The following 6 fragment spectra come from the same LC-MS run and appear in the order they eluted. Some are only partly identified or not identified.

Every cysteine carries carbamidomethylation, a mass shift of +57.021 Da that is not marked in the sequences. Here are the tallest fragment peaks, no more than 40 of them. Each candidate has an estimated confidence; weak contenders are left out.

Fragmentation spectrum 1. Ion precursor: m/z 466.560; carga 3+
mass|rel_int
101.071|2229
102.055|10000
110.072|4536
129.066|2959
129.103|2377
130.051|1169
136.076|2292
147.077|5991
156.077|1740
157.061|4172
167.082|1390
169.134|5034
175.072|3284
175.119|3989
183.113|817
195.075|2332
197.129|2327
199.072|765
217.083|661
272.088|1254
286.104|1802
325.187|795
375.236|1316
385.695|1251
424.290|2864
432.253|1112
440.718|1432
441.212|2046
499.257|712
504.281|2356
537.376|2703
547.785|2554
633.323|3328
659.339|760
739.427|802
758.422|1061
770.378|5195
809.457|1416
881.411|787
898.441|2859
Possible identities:
1) SSEPVQHEESIR, probability 99%
Peak labels:
| m/z | ion |
|---|---|
| 102.06 | immonium E |
| 147.08 | a2 |
| 770.38 | y6 |
| 169.13 | PV-CO internal |
| 110.07 | immonium H |
| 157.06 | b2-H2O |
| 175.12 | y1 |
| 633.32 | y5 |
| 175.07 | b2 |
| 898.44 | y7 |
| 547.79 | y9 2+ |
| 504.28 | y4 |
| 197.13 | PV internal |
| 101.07 | immonium Q |
| 441.21 | y7-NH3 2+ |
| 286.10 | b3-H2O |
| 440.72 | y7-H2O 2+ |
| 375.24 | y3 |
| 385.70 | y6 2+ |
| 325.19 | PVQ internal |
| 881.41 | y7-NH3 |
| 199.07 | SE-H2O internal |
| 499.26 | y8 2+ |
| 217.08 | SE internal |

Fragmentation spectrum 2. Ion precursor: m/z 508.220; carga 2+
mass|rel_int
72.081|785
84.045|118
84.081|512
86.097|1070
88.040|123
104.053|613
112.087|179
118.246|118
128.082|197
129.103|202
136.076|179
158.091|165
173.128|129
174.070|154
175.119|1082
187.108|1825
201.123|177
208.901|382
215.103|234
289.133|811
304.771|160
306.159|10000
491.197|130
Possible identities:
1) SVEYCAMR, probability 85%
Peak labels:
| m/z | ion |
|---|---|
| 306.16 | y2 |
| 187.11 | b2 |
| 175.12 | y1 |
| 289.13 | y2-NH3 |
| 72.08 | immonium V |
| 104.05 | immonium M |
| 136.08 | immonium Y |
| 112.09 | immonium R-NH3 |
| 158.09 | y1-NH3 |
| 84.05 | immonium E-H2O |

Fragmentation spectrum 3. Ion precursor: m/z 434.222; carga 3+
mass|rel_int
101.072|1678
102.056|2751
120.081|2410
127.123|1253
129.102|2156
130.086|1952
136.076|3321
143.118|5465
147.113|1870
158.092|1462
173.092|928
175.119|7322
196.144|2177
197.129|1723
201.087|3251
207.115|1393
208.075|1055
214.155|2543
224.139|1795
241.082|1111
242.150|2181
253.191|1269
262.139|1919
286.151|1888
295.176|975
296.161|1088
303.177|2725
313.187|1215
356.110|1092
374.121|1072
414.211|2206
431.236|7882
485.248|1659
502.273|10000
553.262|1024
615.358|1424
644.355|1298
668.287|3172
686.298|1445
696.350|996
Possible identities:
1) QLAEEDLAQQR, probability 99%
Peak labels:
| m/z | ion |
|---|---|
| 502.27 | y4 |
| 431.24 | y3 |
| 175.12 | y1 |
| 201.09 | AE internal |
| 668.29 | b6-H2O |
| 102.06 | immonium E |
| 303.18 | y2 |
| 214.16 | a2 |
| 414.21 | y3-NH3 |
| 242.15 | b2 |
| 286.15 | y2-NH3 |
| 224.14 | b2-H2O |
| 101.07 | a1 |
| 485.25 | y4-NH3 |
| 158.09 | y1-NH3 |
| 686.30 | b6 |
| 615.36 | y5 |
| 313.19 | b3 |
| 356.11 | EED-H2O internal |
| 296.16 | b3-NH3 |
| 374.12 | EED internal |
| 553.26 | b5-H2O |
| 295.18 | b3-H2O |
| 173.09 | AE-CO internal |

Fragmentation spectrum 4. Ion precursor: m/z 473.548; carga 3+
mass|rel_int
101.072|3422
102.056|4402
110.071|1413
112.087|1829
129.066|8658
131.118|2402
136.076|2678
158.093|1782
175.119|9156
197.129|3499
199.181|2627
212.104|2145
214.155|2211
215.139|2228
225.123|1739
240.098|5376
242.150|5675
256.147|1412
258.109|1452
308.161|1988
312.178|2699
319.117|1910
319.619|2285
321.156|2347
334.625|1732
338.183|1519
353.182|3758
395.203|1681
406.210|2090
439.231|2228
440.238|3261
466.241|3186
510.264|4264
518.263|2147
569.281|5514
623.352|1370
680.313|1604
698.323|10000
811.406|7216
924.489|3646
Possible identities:
1) [-17.0265]-QEHTELMEQYK, probability 30%
2) TFKCGNDICFR selected as M+1, probability 10%
Another sequence also explains some of the peaks.
Peak labels (top candidate):
| m/z | ion |
|---|---|
| 698.32 | y5 |
| 811.41 | y6 |
| 240.10 | b4 2+ |
| 102.06 | immonium E |
| 101.07 | immonium Q |
| 136.08 | immonium Y |
| 406.21 | y6 2+ |
| 680.31 | y5-H2O |
| 110.07 | immonium H |

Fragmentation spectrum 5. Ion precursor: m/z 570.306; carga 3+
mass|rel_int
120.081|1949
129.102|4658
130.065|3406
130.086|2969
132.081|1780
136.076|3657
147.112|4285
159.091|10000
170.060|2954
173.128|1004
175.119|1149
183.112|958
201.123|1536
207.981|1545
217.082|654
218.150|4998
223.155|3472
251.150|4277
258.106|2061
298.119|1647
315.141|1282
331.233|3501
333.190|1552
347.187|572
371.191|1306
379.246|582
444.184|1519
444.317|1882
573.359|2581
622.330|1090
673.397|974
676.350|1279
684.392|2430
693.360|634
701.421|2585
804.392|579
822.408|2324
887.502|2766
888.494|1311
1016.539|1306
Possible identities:
1) HLKNEAEWQEILAK, probability 99%
Peak labels:
| m/z | ion |
|---|---|
| 159.09 | immonium W |
| 218.15 | y2 |
| 129.10 | y1-H2O |
| 147.11 | y1 |
| 251.15 | b2 |
| 331.23 | y3 |
| 223.16 | a2 |
| 130.09 | y1-NH3 |
| 887.50 | y7 |
| 701.42 | y6 |
| 573.36 | y5 |
| 684.39 | y6-NH3 |
| 822.41 | b7 |
| 258.11 | QE internal |
| 444.32 | y4 |
| 201.12 | y2-NH3 |
| 444.18 | EWQ internal |
| 371.19 | QEI internal |
| 1016.54 | y8 |
| 622.33 | b5 |
| 693.36 | b6 |
| 379.25 | b3 |
| 804.39 | b7-H2O |
| 347.19 | b6 2+ |

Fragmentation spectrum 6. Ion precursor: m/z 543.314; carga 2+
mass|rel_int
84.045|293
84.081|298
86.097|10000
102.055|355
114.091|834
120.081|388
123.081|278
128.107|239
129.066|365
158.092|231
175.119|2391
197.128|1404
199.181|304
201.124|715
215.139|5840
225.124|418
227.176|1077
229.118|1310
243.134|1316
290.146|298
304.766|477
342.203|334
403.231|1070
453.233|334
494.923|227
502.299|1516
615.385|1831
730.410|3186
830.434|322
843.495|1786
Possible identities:
1) EIIDLVLDR, probability 99%
Peak labels:
| m/z | ion |
|---|---|
| 86.10 | immonium L/I |
| 215.14 | a2 |
| 730.41 | y6 |
| 175.12 | y1 |
| 615.39 | y5 |
| 843.50 | y7 |
| 502.30 | y4 |
| 243.13 | b2 |
| 229.12 | ID internal |
| 227.18 | II internal |
| 403.23 | y3 |
| 201.12 | ID-CO internal |
| 225.12 | b2-H2O |
| 102.06 | a1 |
| 453.23 | b4-H2O |
| 342.20 | IID internal |
| 199.18 | II-CO internal |
| 290.15 | y2 |
| 84.05 | immonium E-H2O |
| 158.09 | y1-NH3 |

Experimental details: Species sampled: Homo sapiens. Digestion enzyme: trypsin. MS instrument: Q Exactive HF | fragmentation: HCD.